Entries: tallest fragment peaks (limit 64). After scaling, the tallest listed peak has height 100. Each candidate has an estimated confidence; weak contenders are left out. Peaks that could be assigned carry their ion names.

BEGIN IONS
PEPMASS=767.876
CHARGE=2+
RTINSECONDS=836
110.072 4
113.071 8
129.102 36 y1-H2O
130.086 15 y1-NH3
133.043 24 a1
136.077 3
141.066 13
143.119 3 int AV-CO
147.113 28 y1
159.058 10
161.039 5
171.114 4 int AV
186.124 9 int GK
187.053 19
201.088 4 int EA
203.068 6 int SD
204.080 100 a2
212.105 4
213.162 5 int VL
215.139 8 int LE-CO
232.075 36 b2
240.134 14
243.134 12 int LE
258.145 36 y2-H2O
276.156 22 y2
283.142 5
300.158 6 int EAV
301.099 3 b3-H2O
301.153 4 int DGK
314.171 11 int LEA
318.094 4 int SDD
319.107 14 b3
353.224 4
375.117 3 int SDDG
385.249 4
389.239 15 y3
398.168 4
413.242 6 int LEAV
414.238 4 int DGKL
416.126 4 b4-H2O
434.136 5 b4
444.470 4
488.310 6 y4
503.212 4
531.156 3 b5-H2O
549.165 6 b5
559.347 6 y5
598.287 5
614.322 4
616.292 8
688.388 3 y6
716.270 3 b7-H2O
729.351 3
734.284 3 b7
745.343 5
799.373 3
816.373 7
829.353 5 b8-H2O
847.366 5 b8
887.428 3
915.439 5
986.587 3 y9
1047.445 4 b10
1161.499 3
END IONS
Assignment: C(+57.02)ASDDGKLEAVLEK 99%
Modified residues: carbamidomethylation on C1 | Molecular formula: C63H107N17O25S | Calculated mass: 1533.7345 Da | Matched intensity: 76% | Backbone bonds with an ion: 11 of 13 | Precursor neutral mass: 1533.737 Da | Order not shown by the fragments: C1-A2, G6-K7

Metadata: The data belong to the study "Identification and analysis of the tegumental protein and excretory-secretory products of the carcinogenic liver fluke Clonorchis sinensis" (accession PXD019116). The study covers Rattus norvegicus and Clonorchis sinensis. Sample details: time: adult stage. Proteins were cut into peptides with trypsin. Acquired on LTQ Orbitrap Elite.